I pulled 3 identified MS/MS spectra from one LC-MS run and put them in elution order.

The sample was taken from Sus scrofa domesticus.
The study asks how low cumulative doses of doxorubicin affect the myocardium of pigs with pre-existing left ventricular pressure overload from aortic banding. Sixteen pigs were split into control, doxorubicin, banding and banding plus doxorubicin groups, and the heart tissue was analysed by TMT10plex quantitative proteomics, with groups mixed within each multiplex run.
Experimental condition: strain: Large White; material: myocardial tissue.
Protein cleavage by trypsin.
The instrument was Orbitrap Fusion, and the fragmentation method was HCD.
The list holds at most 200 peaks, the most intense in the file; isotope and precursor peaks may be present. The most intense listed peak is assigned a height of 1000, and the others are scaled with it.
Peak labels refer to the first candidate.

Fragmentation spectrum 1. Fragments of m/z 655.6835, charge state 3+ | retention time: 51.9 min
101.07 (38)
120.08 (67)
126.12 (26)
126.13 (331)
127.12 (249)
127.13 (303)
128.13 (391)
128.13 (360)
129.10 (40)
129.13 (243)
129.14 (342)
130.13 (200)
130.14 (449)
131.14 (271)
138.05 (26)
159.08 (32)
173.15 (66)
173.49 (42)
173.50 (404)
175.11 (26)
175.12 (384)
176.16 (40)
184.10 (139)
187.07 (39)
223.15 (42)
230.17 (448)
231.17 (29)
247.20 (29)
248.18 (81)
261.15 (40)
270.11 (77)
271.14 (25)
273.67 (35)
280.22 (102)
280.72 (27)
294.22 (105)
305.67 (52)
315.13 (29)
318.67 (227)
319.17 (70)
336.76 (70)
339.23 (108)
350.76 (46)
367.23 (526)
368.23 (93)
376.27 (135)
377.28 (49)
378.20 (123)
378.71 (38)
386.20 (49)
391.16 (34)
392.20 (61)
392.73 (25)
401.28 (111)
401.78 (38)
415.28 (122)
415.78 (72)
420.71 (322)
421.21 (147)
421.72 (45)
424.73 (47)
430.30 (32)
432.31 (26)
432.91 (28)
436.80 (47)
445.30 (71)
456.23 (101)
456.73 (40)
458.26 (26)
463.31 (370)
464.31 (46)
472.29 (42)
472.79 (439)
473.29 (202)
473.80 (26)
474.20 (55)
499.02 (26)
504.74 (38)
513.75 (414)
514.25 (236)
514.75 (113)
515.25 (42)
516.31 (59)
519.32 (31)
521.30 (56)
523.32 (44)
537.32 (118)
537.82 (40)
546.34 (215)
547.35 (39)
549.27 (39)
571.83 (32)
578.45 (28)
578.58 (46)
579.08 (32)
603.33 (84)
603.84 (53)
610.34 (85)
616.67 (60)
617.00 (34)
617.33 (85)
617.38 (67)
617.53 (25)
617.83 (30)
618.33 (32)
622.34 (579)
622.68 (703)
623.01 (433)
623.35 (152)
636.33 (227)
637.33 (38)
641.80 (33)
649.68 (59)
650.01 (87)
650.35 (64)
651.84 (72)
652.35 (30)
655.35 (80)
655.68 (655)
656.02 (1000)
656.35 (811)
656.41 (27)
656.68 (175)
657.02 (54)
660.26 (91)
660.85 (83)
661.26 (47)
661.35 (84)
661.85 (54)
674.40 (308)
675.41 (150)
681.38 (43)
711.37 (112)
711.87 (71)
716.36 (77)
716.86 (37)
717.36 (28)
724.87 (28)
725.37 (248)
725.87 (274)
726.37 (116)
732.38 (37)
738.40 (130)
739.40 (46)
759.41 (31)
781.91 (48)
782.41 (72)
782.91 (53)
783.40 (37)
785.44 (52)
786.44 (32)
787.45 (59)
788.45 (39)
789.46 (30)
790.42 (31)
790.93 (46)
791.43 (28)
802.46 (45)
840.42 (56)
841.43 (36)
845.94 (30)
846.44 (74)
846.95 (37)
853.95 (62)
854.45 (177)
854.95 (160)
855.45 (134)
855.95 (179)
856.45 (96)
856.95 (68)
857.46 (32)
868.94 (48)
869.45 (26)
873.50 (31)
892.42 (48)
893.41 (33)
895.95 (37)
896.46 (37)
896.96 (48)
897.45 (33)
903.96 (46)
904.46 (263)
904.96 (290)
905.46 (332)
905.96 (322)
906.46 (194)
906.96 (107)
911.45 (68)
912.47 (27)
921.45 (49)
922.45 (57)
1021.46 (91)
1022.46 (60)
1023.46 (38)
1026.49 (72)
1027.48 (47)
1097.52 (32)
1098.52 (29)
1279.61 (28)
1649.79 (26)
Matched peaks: reporter at 126.12, reporter at 126.13, reporter at 127.12, reporter at 127.13, reporter at 128.13, reporter at 128.13, reporter at 129.13, reporter at 129.14, reporter at 130.13, reporter at 130.14, reporter at 131.14, y1 at 175.12, cleaved tag at 230.17, cleaved tag M+1 at 231.17, b1^2 at 294.22, b2^2 at 350.76, y2-NH3 at 386.20, b3^2 at 415.28, b3^2 M+1 at 415.78, b4^2 at 472.79, b4^2 M+1 at 473.29, b4^2 M+2 at 473.80, y3 at 516.31, b5^2 at 537.32, b5^2 M+1 at 537.82, b6^2 at 617.33, b6^2 M+1 at 617.83, b6^2 M+2 at 618.33, precursor-H2O^3 at 649.68, precursor-NH3^3 at 650.01, precursor-NH3^3 M+1 at 650.35, b7-H2O^2 at 651.84, b7-H2O^2 M+1 at 652.35, precursor^3 at 655.68, precursor^3 M+1 at 656.02, precursor^3 M+2 at 656.35, precursor^3 M+3 at 656.68, b7^2 at 660.85, b7^2 M+1 at 661.35, b7^2 M+2 at 661.85, b8-H2O^2 at 716.36, b8-H2O^2 M+1 at 716.86, b8-H2O^2 M+2 at 717.36, b8^2 at 725.37, b8^2 M+1 at 725.87, b8^2 M+2 at 726.37, y5 at 732.38, b9^2 at 781.91, b9^2 M+1 at 782.41, b9^2 M+2 at 782.91, b9^2 M+3 at 783.40, y6 at 892.42, y6 M+1 at 893.41, y7 at 1021.46, y7 M+1 at 1022.46, y7 M+2 at 1023.46
Call: (+229.16)-K(+229.16)LEDEC(+57.02)SELK(+100.02)R - 90%
PTMs: a TMT 6/10/11-plex tag on the N-terminus, a TMT 6/10/11-plex tag on K1, carbamidomethylation on C6 and succinylation on K10
Matched intensity: 42%
Bonds covered: 10 of 10

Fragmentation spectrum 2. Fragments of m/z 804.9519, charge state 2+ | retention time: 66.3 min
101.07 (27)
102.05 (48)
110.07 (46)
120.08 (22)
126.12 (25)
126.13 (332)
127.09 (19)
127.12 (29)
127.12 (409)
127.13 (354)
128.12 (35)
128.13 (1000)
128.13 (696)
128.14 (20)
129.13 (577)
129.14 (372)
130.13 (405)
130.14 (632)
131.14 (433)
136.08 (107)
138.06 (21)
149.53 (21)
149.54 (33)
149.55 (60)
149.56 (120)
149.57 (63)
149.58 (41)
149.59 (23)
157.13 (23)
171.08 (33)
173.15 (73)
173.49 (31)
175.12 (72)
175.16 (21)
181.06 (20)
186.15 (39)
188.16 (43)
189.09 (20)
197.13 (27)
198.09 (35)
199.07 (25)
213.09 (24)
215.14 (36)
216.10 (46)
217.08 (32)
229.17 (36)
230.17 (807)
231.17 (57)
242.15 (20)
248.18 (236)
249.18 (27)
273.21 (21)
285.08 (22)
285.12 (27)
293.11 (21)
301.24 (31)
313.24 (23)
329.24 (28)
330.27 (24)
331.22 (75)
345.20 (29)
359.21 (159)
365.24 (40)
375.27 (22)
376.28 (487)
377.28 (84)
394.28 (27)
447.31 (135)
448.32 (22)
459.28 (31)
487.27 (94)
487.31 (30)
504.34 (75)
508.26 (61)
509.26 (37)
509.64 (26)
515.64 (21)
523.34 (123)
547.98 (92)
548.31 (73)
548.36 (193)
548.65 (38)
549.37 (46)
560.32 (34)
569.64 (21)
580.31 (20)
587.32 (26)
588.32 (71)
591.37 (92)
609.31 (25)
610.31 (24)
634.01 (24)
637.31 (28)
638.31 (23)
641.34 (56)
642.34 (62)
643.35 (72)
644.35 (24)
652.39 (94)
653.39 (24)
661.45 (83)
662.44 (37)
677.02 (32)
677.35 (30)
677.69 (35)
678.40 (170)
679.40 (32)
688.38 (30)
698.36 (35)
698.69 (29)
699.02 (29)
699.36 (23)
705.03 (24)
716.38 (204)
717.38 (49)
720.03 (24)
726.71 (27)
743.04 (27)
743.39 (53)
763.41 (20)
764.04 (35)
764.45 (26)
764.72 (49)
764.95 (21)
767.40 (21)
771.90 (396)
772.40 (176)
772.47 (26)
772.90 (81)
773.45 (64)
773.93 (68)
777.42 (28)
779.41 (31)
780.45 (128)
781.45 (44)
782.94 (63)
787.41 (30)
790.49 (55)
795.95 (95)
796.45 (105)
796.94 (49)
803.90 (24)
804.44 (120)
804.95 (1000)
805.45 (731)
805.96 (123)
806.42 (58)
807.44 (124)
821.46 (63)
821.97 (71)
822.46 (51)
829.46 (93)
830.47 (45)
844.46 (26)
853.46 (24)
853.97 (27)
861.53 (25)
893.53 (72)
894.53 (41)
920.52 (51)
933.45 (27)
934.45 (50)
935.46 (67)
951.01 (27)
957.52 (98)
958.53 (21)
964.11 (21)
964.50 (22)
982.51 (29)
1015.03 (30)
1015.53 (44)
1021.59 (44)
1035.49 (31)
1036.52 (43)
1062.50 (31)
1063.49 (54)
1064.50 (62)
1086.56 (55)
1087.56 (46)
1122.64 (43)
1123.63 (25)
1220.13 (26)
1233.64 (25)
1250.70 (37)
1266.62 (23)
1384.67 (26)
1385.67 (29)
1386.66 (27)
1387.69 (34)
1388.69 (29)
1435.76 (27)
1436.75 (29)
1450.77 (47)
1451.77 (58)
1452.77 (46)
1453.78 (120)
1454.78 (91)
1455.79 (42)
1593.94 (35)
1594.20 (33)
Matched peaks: Imm-Q at 101.07, Imm-E at 102.05, Imm-F at 120.08, reporter at 126.12, reporter at 126.13, reporter at 127.12, reporter at 127.12, reporter at 127.13, reporter at 128.12, reporter at 128.13, reporter at 128.13, reporter at 128.14, reporter at 129.13, reporter at 129.14, reporter at 130.13, reporter at 130.14, reporter at 131.14, cleaved tag at 230.17, cleaved tag M+1 at 231.17, a1 at 331.22, b1 at 359.21, y1 at 376.28, y1 M+1 at 377.28, a2 at 459.28, b2 at 487.27, y2 at 523.34, a3 at 560.32, b3 at 588.32, y3 at 652.39, y3 M+1 at 653.39, a4 at 688.38, b4 at 716.38, b4 M+1 at 717.38, y4-NH3 at 763.41, y4 at 780.45, y4 M+1 at 781.45, precursor-H2O^2 at 795.95, precursor-NH3^2 at 796.45, precursor^2 at 804.95, precursor^2 M+1 at 805.45, precursor^2 M+2 at 805.96, b5 at 829.46, b5 M+1 at 830.47, y5 at 893.53, y5 M+1 at 894.53, b6 at 957.52, b6 M+1 at 958.53, y6 at 1021.59, b7 at 1086.56, b7 M+1 at 1087.56, y7 at 1122.64, y7 M+1 at 1123.63, y8 at 1250.70
Call: (+229.16)-EQTQIQEFK(+229.16) - 99%
PTMs: a TMT 6/10/11-plex tag on the N-terminus and a TMT 6/10/11-plex tag on K9
Matched intensity: 60%
Bonds covered: 8 of 8

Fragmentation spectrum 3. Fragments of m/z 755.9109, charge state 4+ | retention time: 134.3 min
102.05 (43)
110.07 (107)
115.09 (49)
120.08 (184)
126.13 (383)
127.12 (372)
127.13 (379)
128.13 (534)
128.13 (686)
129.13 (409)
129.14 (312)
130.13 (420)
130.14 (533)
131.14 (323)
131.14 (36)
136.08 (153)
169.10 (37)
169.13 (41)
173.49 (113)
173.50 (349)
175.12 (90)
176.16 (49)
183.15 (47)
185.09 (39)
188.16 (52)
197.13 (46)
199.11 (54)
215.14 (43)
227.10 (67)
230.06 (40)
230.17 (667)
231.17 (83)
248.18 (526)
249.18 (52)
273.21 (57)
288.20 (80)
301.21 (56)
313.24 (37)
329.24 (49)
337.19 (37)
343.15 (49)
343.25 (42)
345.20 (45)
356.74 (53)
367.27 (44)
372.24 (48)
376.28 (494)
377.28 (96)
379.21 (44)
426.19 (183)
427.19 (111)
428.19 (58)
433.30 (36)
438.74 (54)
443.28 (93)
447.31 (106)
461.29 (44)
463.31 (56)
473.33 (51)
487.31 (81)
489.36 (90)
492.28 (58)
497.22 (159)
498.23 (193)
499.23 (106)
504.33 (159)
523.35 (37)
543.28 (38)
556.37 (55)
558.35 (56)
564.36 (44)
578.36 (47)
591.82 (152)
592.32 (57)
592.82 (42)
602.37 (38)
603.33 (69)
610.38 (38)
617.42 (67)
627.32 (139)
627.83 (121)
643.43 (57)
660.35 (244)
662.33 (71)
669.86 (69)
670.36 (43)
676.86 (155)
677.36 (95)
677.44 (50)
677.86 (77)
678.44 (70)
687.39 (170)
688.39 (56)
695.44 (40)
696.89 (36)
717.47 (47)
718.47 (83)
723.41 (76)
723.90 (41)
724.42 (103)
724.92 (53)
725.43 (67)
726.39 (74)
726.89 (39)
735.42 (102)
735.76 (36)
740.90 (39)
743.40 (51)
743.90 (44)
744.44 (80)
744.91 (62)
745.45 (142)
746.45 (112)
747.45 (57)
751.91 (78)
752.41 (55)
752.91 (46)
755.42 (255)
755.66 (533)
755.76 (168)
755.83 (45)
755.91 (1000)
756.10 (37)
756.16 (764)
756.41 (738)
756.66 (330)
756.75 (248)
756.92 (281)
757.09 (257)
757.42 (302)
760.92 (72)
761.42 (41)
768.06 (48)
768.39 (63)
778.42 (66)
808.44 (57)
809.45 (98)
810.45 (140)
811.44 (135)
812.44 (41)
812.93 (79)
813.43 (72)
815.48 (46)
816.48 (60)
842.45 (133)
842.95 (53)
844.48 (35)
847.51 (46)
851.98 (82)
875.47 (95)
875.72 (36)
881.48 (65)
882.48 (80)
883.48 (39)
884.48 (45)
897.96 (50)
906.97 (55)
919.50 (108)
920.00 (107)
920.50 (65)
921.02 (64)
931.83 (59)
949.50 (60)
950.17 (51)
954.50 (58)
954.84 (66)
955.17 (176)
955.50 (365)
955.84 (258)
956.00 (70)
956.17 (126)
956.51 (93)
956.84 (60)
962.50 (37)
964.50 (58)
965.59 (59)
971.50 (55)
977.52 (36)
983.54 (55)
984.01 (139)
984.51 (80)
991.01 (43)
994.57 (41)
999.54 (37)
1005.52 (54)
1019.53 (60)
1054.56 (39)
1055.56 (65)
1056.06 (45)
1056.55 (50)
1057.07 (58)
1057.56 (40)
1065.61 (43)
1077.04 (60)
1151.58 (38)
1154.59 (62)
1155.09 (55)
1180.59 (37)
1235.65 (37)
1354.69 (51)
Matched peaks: Imm-E at 102.05, Imm-F at 120.08, reporter at 126.13, reporter at 127.12, reporter at 127.13, reporter at 128.13, reporter at 128.13, reporter at 129.13, reporter at 129.14, reporter at 130.13, reporter at 130.14, reporter at 131.14, reporter at 131.14, cleaved tag at 230.17, cleaved tag M+1 at 231.17, a1 at 273.21, b1 at 301.21, b5^2 at 356.74, b2 at 372.24, y1 at 376.28, y1 M+1 at 377.28, b3 at 443.28, y2-NH3 at 487.31, y2 at 504.33, b4 at 556.37, b9^2 at 591.82, b9^2 M+1 at 592.32, b9^2 M+2 at 592.82, y3 at 617.42, b11^2 at 669.86, b11^2 M+1 at 670.36, b5-NH3 at 695.44, y4 at 718.47, b12^2 at 743.40, b12^2 M+1 at 743.90, precursor^4 at 755.66, precursor^4 M+1 at 755.91, precursor^4 M+2 at 756.16, precursor^4 M+3 at 756.41, b19^3 at 768.06, b19^3 M+1 at 768.39, b13-NH3^2 at 812.93, b13-NH3^2 M+1 at 813.43, y5 at 847.51, y13-NH3^2 at 882.48, y14^2 at 919.50, y14^2 M+1 at 920.00, y14^2 M+2 at 920.50, y6 at 994.57, y7 at 1065.61, b19^2 at 1151.58, y18^2 at 1154.59, y18^2 M+1 at 1155.09
Call: (+229.16)-AAALRPEEDGVFRPSEAFETLQK(+229.16) with an M+1 precursor - 99%
PTMs: a TMT 6/10/11-plex tag on the N-terminus and a TMT 6/10/11-plex tag on K23
Matched intensity: 47%
Bonds covered: 15 of 22